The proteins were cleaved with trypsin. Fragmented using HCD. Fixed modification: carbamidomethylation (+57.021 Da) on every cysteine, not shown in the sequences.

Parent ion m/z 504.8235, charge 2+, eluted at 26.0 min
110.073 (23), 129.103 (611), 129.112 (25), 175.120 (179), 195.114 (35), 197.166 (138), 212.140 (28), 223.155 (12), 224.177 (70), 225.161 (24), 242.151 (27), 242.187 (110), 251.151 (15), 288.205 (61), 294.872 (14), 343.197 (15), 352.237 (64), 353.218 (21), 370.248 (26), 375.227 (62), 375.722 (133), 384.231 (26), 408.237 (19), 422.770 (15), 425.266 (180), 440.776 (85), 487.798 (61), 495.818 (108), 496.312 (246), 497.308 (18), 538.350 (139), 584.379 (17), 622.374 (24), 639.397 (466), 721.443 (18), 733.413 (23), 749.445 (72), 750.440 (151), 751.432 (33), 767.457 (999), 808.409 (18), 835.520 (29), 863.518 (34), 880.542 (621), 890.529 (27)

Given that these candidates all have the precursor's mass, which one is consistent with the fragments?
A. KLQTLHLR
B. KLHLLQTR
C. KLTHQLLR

The answer is A, KLQTLHLR.

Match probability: 0.99
Matched peaks:
immonium H 110.073
y1 175.120
internal-LH-CO 223.155
b2-H2O 224.177
b2-NH3 225.161
internal-LQ 242.151
b2 242.187
internal-LH 251.151
y2 288.205
internal-LQT 343.197
b3-H2O 352.237
b3-NH3 353.218
b3 370.248
y6-H2O++ 375.227
y6-NH3++ 375.722
y6++ 384.231
y3-NH3 408.237
y3 425.266
y7++ 440.776
precursor-H2O++ 495.818
precursor-NH3++ 496.312
y4 538.350
b5 584.379
y5-NH3 622.374
y5 639.397
b6 721.443
y6-H2O 749.445
y6-NH3 750.440
y6 767.457
y7-NH3 863.518
y7 880.542